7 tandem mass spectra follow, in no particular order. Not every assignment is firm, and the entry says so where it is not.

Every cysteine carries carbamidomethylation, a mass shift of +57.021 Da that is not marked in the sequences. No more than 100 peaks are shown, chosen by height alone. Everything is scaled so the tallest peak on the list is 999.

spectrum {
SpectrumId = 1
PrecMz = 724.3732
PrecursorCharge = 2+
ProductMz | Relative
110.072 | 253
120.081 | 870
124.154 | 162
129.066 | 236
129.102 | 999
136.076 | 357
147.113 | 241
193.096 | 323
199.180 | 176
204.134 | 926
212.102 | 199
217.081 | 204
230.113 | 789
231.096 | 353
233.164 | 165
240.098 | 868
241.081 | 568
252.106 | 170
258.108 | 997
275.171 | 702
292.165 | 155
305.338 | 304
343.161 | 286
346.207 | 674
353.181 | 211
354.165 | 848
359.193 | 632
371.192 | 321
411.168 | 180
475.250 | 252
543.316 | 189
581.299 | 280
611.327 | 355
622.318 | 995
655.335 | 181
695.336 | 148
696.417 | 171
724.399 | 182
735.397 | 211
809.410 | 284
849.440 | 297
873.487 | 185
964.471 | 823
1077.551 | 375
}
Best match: QELLDNIFEAAGK (very high)
Calculated monoisotopic mass: 1446.7355 Da; Residues whose order the peaks leave open: Q1-E2
Peak identities:
m/z 147.113: y1
m/z 204.134: y2
m/z 275.171: y3
m/z 346.207: y4
m/z 475.250: y5
m/z 622.318: y6
m/z 735.397: y7
m/z 849.440: y8
m/z 964.471: y9
m/z 1077.551: y10
m/z 258.108: b2
m/z 371.192: b3
m/z 129.102: y1-H2O
m/z 240.098: b2-H2O
m/z 241.081: b2-NH3
m/z 353.181: b3-H2O
m/z 354.165: b3-NH3
m/z 695.336: b6-H2O
m/z 809.410: b7-NH3
m/z 230.113: a2
m/z 129.066: AG internal
m/z 343.161: LDN internal
m/z 120.081: immonium F

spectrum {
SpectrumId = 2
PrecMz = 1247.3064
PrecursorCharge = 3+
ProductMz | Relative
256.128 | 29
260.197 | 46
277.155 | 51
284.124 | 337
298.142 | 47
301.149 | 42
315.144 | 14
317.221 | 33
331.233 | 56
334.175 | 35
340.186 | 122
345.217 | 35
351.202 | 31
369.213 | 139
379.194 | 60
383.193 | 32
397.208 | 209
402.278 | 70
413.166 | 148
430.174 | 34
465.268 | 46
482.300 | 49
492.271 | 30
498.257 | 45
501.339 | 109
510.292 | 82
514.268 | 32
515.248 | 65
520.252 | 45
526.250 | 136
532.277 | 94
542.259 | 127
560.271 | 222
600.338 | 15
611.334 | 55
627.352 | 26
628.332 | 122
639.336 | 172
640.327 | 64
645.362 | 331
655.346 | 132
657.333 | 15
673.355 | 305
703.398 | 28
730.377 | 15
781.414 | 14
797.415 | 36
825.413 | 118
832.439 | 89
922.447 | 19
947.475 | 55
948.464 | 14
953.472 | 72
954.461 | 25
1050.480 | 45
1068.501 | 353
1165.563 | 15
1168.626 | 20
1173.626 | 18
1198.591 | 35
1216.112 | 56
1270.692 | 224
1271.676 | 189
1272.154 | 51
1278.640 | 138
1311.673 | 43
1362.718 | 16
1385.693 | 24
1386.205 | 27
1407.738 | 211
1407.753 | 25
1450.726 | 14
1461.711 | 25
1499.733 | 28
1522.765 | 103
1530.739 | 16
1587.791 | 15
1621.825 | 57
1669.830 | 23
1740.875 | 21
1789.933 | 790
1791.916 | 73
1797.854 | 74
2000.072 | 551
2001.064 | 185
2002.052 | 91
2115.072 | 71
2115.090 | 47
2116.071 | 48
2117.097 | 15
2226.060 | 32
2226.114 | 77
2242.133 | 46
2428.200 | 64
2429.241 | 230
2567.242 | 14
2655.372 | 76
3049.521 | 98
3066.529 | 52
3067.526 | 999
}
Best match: YLGPEIPAEDLLWQDPIPAVDHPLIDESDVAALK (very high)
Calculated monoisotopic mass: 3738.9033 Da; Residues whose order the peaks leave open: Y1-L2, P4-E5, P7-E9, W13-Q14, P16-I17, P18-A19, S28-D29, L33-K34
Peak identities:
m/z 260.197: y2
m/z 331.233: y3
m/z 402.278: y4
m/z 501.339: y5
m/z 703.398: y7
m/z 832.439: y8
m/z 947.475: y9
m/z 1173.626: y11
m/z 1270.692: y12
m/z 1407.753: y13
m/z 1522.765: y14
m/z 1621.825: y15
m/z 1789.933: y17
m/z 2000.072: y19
m/z 2115.090: y20
m/z 2429.241: y22
m/z 1271.676: y23++
m/z 2655.372: y24
m/z 1385.693: y25++
m/z 3067.526: y28
m/z 277.155: b2
m/z 334.175: b3
m/z 560.271: b5
m/z 673.355: b6
m/z 1198.591: b11
m/z 1311.673: b12
m/z 1740.875: b15
m/z 2567.242: b23
m/z 1669.830: b30++
m/z 2226.114: y21-NH3
m/z 3049.521: y28-H2O
m/z 542.259: b5-H2O
m/z 655.346: b6-H2O
m/z 532.277: a5
m/z 645.362: a6
m/z 284.124: GPE internal
m/z 298.142: PAE internal
m/z 315.144: WQ internal
m/z 340.186: PEI internal
m/z 383.193: PAVD internal
m/z 397.208: LGPE internal
m/z 413.166: PAED internal
m/z 430.174: WQD internal
m/z 520.252: PAVDH internal
m/z 526.250: PAEDL internal
m/z 639.336: PAEDLL internal
m/z 1386.205: y25++ isotope
m/z 2001.064: y19 isotope
m/z 2002.052: y19 2nd isotope

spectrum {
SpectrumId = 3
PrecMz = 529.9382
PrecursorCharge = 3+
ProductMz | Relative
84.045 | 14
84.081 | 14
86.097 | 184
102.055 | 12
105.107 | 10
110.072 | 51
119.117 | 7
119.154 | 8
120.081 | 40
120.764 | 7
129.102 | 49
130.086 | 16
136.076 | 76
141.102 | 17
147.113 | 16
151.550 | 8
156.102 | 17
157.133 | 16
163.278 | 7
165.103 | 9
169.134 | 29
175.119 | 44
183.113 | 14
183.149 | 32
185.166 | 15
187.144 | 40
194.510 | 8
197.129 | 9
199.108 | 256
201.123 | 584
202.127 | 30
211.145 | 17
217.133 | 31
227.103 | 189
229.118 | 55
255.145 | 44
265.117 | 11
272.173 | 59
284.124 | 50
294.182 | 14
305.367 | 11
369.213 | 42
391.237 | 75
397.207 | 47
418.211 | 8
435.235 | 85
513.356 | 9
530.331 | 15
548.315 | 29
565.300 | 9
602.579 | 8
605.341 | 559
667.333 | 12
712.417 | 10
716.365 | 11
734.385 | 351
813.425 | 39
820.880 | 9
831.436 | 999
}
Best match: ISSIFNFDIPGSYK (low) or LPFCQETLAHPFK (very low)
More than one sequence is compatible with the scan.
Peak identities (first sequence):
m/z 147.113: y1
m/z 397.207: y3
m/z 199.108: y3++
m/z 201.123: b2
m/z 129.102: y1-H2O
m/z 130.086: y1-NH3
m/z 183.113: b2-H2O
m/z 84.081: immonium K-NH3
m/z 86.097: immonium L/I
m/z 120.081: immonium F
m/z 136.076: immonium Y
m/z 202.127: b2 isotope

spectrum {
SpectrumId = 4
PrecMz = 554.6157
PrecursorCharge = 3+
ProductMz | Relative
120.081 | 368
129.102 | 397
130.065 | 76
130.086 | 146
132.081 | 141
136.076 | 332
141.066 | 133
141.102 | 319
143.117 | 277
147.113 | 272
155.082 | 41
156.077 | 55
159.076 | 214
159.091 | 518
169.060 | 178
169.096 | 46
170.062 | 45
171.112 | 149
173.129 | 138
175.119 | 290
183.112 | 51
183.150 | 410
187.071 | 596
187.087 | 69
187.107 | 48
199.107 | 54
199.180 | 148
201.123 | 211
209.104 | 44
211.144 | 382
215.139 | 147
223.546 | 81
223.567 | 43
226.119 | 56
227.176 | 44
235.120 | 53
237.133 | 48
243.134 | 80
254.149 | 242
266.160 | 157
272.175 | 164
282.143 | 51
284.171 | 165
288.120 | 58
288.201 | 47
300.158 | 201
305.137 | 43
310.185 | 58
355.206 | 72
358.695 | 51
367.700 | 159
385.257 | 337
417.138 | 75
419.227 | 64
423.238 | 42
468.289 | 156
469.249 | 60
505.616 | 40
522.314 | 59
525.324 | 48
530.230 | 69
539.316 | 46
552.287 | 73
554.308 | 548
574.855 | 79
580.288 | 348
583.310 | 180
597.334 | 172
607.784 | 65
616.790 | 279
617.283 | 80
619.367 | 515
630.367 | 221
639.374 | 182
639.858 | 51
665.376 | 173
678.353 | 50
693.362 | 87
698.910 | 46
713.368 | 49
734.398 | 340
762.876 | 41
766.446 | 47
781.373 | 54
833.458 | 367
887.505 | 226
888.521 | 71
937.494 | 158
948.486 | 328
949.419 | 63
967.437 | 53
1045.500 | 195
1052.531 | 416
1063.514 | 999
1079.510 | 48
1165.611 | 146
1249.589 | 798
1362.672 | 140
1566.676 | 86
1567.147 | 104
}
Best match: EGILWDDVHELAHK (very high)
Calculated monoisotopic mass: 1660.8209 Da; Residues whose order the peaks leave open: E1-G2
Peak identities:
m/z 147.113: y1
m/z 284.171: y2
m/z 355.206: y3
m/z 468.289: y4
m/z 597.334: y5
m/z 734.398: y6
m/z 367.700: y6++
m/z 833.458: y7
m/z 948.486: y8
m/z 1063.514: y9
m/z 1249.589: y10
m/z 1362.672: y11
m/z 187.071: b2
m/z 300.158: b3
m/z 129.102: y1-H2O
m/z 130.086: y1-NH3
m/z 266.160: y2-H2O
m/z 358.695: y6-H2O++
m/z 1045.500: y9-H2O
m/z 616.790: y10-NH3++
m/z 169.060: b2-H2O
m/z 282.143: b3-H2O
m/z 159.076: a2
m/z 417.138: WDD internal
m/z 159.091: immonium W
m/z 170.062: b2-H2O isotope

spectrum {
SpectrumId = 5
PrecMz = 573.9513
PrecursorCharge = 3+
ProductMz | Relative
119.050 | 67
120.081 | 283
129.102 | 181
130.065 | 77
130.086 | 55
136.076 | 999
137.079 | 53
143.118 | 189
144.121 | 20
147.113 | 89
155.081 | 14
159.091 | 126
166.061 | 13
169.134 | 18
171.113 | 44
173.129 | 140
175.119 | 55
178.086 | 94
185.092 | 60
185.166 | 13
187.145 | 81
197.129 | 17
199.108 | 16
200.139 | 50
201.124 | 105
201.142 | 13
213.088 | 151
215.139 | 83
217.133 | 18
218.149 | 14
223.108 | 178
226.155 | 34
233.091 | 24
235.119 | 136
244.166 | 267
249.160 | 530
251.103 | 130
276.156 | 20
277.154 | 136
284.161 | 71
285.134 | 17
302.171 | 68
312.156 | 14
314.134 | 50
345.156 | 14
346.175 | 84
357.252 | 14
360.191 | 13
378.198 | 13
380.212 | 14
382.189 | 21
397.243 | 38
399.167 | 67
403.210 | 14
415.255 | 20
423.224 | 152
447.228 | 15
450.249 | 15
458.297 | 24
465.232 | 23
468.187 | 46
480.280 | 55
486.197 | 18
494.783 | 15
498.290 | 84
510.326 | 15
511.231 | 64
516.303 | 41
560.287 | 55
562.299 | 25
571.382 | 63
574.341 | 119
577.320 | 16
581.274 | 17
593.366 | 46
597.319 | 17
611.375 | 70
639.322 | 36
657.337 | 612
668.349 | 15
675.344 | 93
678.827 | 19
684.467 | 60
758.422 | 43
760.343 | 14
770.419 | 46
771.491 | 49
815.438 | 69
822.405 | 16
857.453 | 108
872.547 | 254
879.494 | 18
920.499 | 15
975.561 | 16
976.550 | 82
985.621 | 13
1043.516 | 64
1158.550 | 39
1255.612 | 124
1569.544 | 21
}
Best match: YSITPDWSIPHFEK (very high)
Calculated monoisotopic mass: 1718.8304 Da; Residues whose order the peaks leave open: Y1-S2, D6-W7
Peak identities:
m/z 147.113: y1
m/z 276.156: y2
m/z 423.224: y3
m/z 560.287: y4
m/z 657.337: y5
m/z 770.419: y6
m/z 857.453: y7
m/z 1158.550: y9
m/z 1255.612: y10
m/z 678.827: y11++
m/z 251.103: b2
m/z 465.232: b4
m/z 129.102: y1-H2O
m/z 130.086: y1-NH3
m/z 639.322: y5-H2O
m/z 233.091: b2-H2O
m/z 346.175: b3-H2O
m/z 447.228: b4-H2O
m/z 223.108: a2
m/z 171.113: TP-CO internal
m/z 173.129: SI-CO internal
m/z 185.092: PD-CO internal
m/z 187.145: IT-CO internal
m/z 197.129: IT-H2O internal
m/z 199.108: TP internal
m/z 201.124: SI internal
m/z 213.088: PD internal
m/z 215.139: IT internal
m/z 235.119: PH internal
m/z 284.161: SIT-H2O internal
m/z 285.134: HF internal
m/z 302.171: SIT internal
m/z 314.134: TPD internal
m/z 382.189: PHF internal
m/z 399.167: PDW internal
m/z 486.197: PDWS internal
m/z 511.231: PHFE internal
m/z 120.081: immonium F
m/z 136.076: immonium Y
m/z 159.091: immonium W
m/z 137.079: immonium Y isotope

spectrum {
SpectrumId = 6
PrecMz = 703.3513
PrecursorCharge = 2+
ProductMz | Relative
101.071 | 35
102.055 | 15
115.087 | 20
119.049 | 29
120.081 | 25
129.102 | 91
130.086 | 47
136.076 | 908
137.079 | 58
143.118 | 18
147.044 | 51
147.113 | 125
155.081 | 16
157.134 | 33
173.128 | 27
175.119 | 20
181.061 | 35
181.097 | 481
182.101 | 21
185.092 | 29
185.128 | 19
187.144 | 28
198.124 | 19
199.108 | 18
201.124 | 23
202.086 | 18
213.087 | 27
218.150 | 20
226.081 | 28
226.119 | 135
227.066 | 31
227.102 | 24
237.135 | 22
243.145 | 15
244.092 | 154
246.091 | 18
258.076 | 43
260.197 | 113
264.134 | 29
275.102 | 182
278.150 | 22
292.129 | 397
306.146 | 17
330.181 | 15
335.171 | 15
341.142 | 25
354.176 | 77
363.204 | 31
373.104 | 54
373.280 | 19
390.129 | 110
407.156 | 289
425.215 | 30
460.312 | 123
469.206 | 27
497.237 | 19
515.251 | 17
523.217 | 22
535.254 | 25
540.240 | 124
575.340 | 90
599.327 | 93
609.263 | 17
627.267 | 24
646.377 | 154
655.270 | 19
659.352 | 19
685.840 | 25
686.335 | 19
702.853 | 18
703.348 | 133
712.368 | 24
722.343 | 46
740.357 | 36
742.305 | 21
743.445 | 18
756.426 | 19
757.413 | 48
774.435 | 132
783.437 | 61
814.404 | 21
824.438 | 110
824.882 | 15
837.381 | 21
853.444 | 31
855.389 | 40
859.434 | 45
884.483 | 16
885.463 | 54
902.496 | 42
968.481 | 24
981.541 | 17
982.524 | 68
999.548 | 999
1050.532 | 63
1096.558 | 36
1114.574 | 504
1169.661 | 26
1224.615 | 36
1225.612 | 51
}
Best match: YQDPQQADSILK (very high)
Calculated monoisotopic mass: 1404.6885 Da; Residues whose order the peaks leave open: Y1-Q2
Peak identities:
m/z 147.113: y1
m/z 260.197: y2
m/z 373.280: y3
m/z 460.312: y4
m/z 575.340: y5
m/z 646.377: y6
m/z 774.435: y7
m/z 902.496: y8
m/z 999.548: y9
m/z 1114.574: y10
m/z 292.129: b2
m/z 407.156: b3
m/z 129.102: y1-H2O
m/z 130.086: y1-NH3
m/z 756.426: y7-H2O
m/z 757.413: y7-NH3
m/z 884.483: y8-H2O
m/z 885.463: y8-NH3
m/z 981.541: y9-H2O
m/z 982.524: y9-NH3
m/z 1096.558: y10-H2O
m/z 1224.615: y11-H2O
m/z 1225.612: y11-NH3
m/z 275.102: b2-NH3
m/z 390.129: b3-NH3
m/z 264.134: a2
m/z 703.348: precursor++
m/z 173.128: SI-CO internal
m/z 185.092: DP-CO internal
m/z 198.124: PQ-CO internal
m/z 201.124: SI internal
m/z 213.087: DP internal
m/z 226.119: PQ internal
m/z 244.092: QD internal
m/z 354.176: PQQ internal
m/z 425.215: PQQA internal
m/z 469.206: QDPQ internal
m/z 540.240: PQQAD internal
m/z 101.071: immonium Q
m/z 136.076: immonium Y
m/z 137.079: immonium Y isotope

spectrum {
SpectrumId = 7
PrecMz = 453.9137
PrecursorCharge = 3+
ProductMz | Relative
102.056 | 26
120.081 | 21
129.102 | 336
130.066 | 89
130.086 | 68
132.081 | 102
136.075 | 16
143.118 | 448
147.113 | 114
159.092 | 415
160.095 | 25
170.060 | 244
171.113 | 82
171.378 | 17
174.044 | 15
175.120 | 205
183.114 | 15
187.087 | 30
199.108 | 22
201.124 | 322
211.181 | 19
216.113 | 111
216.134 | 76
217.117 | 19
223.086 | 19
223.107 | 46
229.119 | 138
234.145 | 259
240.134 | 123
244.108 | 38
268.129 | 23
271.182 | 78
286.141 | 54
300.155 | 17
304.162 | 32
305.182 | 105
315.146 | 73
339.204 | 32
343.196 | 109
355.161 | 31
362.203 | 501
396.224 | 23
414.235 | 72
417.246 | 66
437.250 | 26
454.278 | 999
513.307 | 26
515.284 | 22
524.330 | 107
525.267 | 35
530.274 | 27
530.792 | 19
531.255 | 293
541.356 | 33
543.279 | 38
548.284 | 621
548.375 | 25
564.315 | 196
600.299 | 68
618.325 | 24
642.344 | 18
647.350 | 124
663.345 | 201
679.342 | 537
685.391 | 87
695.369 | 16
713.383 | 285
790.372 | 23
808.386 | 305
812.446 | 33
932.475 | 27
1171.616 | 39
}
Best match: GIEKDGLVWGASK (very high)
Calculated monoisotopic mass: 1358.7194 Da; Residues whose order the peaks leave open: G1-I2, K4-D5
Peak identities:
m/z 147.113: y1
m/z 234.145: y2
m/z 305.182: y3
m/z 362.203: y4
m/z 548.284: y5
m/z 647.350: y6
m/z 530.792: y10++
m/z 171.113: b2
m/z 300.155: b3
m/z 543.279: b5
m/z 600.299: b6
m/z 713.383: b7
m/z 812.446: b8
m/z 129.102: y1-H2O
m/z 130.086: y1-NH3
m/z 216.134: y2-H2O
m/z 530.274: y5-H2O
m/z 531.255: y5-NH3
m/z 1171.616: y11-H2O
m/z 525.267: b5-H2O
m/z 695.369: b7-H2O
m/z 143.118: a2
m/z 515.284: a5
m/z 685.391: a7
m/z 216.113: WG-CO internal
m/z 244.108: WG internal
m/z 286.141: DGL internal
m/z 315.146: WGA internal
m/z 414.235: KDGL internal
m/z 102.056: immonium E
m/z 159.092: immonium W
m/z 160.095: immonium W isotope
m/z 217.117: WG-CO internal isotope

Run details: Source species: Verticillium dahliae JR2. Digestion was done with trypsin. Spectrometer: Q Exactive HF. Charge deconvolution was applied to those fragments whose charge was readable.